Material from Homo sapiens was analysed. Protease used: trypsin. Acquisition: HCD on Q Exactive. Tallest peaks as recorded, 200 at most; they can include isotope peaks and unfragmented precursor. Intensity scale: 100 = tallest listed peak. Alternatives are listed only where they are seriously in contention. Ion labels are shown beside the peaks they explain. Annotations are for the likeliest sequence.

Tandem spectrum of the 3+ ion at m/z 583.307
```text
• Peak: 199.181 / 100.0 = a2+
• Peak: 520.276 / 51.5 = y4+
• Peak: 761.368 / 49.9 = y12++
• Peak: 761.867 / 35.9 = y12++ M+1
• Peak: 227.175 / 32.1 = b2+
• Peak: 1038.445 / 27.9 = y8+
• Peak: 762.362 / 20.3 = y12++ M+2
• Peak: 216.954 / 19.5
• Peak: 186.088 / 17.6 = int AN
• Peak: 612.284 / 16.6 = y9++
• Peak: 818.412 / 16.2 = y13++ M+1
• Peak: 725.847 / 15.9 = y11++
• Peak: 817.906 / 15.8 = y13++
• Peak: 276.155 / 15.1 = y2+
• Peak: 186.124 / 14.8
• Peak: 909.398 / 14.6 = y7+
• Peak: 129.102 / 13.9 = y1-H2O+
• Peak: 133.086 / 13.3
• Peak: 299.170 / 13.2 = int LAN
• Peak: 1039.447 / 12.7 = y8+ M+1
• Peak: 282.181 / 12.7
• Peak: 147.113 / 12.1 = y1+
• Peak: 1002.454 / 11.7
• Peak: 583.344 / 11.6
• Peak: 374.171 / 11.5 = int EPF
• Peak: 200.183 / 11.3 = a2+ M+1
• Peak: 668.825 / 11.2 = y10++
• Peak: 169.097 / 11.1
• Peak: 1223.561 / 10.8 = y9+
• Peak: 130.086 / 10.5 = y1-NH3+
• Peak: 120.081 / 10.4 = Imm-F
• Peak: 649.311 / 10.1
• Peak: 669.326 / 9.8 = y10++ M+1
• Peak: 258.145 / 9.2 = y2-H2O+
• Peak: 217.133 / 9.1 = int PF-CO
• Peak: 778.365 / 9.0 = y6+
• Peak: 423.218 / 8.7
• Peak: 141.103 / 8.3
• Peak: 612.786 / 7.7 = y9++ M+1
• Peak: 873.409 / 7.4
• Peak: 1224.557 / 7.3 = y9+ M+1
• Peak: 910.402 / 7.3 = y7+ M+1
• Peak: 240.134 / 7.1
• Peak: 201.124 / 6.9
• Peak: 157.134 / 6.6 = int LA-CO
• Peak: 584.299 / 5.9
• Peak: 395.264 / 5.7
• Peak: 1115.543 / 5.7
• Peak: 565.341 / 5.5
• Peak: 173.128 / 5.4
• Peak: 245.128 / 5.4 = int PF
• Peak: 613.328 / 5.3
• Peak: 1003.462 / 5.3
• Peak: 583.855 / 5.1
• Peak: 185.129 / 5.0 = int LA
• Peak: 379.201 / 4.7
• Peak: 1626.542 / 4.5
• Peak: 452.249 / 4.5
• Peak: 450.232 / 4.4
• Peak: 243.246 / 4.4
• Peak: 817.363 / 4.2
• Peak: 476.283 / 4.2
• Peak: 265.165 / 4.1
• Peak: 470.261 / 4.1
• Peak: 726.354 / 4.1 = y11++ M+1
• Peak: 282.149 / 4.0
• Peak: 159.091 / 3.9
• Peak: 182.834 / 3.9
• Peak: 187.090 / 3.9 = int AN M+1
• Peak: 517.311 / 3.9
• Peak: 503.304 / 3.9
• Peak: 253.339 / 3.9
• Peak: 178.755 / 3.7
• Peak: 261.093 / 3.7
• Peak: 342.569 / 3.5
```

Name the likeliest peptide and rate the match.
* LLANLK[Carbamidomethyl]EMEEPFEK [strong, 90%]